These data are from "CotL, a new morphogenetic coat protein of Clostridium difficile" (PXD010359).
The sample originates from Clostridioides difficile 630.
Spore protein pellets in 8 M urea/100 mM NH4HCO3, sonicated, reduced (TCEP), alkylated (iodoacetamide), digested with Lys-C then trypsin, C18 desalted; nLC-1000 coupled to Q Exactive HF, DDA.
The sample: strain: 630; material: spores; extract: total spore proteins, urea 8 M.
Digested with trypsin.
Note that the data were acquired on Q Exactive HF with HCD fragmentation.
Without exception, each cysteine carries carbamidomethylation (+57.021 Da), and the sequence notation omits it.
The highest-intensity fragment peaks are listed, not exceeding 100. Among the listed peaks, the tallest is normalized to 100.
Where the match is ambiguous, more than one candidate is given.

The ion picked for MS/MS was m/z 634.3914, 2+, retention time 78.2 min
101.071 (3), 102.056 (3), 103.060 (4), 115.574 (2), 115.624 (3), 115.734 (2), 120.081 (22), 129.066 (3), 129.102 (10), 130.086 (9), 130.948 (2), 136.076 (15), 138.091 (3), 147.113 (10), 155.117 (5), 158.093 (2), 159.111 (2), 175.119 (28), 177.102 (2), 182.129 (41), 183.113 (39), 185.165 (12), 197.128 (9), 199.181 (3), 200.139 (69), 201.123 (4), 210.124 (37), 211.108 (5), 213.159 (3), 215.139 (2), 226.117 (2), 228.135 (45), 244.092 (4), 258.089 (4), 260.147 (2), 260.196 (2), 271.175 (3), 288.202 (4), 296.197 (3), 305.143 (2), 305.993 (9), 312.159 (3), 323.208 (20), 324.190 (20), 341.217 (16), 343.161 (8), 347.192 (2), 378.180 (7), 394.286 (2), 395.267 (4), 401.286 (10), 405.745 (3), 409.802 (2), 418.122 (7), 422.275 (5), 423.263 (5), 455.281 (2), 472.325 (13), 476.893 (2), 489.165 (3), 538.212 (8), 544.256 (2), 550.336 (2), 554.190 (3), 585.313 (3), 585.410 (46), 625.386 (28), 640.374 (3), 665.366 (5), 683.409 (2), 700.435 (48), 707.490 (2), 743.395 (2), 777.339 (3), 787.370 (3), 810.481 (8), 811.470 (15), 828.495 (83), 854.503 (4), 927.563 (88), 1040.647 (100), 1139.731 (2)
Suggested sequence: QVIVQDIALIR
Conf.: low, 50%
Next best: QVIVQDIAIIR (low, 50%)
The I/L forms fit the peaks equally well.
Observed mass: 1266.768 Da
Explained peaks under the best match: y1 (175.119); y2 (288.202); y3 (401.286); y4 (472.325); y5 (585.410); y6 (700.435); y7 (828.495); y8 (927.563); y9 (1040.647); b2 (228.135); b3 (341.217); y1-17 (158.093); y2-17 (271.175); y6-17 (683.409); y7-18 (810.481); y7-17 (811.470); y7-18(2+) (405.745); y8-18(2+) (455.281); b2-18 (210.124); b2-17 (211.108); b3-18 (323.208); b3-17 (324.190); b4-18 (422.275); b4-17 (423.263); b5-18 (550.336); b6-18 (665.366); a1 (101.071); a2 (200.139); prec-18(2+) (625.386); internal VI-28 (185.165); internal VI (213.159); internal QD (244.092); internal VQD (343.161)